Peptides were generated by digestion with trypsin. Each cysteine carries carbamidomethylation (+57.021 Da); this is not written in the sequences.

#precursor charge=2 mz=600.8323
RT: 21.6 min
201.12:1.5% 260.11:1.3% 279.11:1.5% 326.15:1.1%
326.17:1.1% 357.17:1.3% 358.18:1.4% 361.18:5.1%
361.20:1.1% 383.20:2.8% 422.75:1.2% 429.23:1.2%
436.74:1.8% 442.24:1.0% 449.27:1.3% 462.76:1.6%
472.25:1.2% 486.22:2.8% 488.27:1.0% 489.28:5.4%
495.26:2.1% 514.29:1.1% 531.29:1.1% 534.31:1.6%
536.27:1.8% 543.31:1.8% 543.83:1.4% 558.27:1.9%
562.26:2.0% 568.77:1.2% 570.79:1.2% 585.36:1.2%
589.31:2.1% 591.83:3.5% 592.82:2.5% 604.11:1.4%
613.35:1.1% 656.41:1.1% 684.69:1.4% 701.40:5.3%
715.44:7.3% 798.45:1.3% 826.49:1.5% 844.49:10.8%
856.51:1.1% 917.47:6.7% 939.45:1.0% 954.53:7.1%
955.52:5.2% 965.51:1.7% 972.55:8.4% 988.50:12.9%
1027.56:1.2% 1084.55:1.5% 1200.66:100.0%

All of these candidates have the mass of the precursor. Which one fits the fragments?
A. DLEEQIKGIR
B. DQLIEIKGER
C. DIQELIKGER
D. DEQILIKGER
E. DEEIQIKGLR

C - DIQELIKGER. Matched ions (b and y): 2 for A, 6 for B, 8 for C, 5 for D and 1 for E.

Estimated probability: 99%
Peak identities:
201.12,a2+
357.17,b3+
361.18,y3+
422.75,y7++
472.25,y4-NH3+
486.22,b4+
489.28,y4+
534.31,y9-H2O++
591.83,prec-H2O++
715.44,y6+
844.49,y7+
954.53,y8-H2O+
955.52,y8-NH3+
972.55,y8+
1200.66,prec+